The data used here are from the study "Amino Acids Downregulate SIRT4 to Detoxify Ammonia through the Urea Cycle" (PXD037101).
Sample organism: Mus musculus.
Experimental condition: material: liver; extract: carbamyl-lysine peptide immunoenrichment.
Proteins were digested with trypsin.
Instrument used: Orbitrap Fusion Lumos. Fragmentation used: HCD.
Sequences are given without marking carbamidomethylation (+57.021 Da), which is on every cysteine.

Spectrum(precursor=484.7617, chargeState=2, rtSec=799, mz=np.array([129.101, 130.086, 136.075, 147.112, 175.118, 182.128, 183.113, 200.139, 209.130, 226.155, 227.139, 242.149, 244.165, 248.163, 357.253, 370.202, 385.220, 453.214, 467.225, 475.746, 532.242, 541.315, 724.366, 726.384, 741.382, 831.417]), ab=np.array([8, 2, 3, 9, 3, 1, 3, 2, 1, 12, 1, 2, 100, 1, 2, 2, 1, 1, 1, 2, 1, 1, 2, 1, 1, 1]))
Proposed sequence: QVQDLHTK
How sure: probable, 90%
Also possible: none found
Mods: none; Elemental formula: C41H69N13O14; Bond coverage: 4 of 7; Protein: Protein Hook homolog 1 (Hook1, Q8BIL5); Taxon: Mus musculus; Observed mass: 967.509 Da
Fragment ions: {"y1": 147.112, "y2": 248.163, "y3": 385.220, "y6": 741.382, "y1-18": 129.101, "y1-17": 130.086, "y6-17": 724.366, "b4-18": 453.214, "a2": 200.139}